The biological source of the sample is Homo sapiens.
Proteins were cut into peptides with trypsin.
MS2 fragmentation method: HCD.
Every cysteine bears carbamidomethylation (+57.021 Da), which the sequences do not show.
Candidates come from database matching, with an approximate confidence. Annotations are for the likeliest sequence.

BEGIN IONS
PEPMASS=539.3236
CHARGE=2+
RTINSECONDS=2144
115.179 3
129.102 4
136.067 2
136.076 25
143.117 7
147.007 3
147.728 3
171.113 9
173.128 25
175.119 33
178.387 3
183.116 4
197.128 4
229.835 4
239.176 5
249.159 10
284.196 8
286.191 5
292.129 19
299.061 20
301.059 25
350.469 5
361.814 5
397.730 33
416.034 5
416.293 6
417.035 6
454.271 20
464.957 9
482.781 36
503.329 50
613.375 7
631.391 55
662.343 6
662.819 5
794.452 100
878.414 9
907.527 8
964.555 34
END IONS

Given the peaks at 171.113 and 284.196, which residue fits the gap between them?
The two peaks differ by 113.083; this matches leucine or isoleucine (L/I), residue mass 113.084.

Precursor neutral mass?
1076.633 Da, from (m/z − 1.00728) × 2.

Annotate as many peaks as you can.
794.452  y6
631.391  y5
503.329  y4
482.781  y8++
964.555  y8
397.730  y6++
175.119  y1
136.076  imm Y
454.271  y7++
292.129  internal YQ
171.113  b2
907.527  y7
284.196  b3
143.117  a2
613.375  y5-H2O
416.293  y3
662.343  b6
286.191  y2-NH3

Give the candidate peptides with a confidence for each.
IGIYQSLKR
How sure: 0.99

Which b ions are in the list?
b2, b3 and b6.

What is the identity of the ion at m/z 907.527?
At m/z 907.527: y7, corresponding to the last 7 residues (IYQSLKR), charge 1+.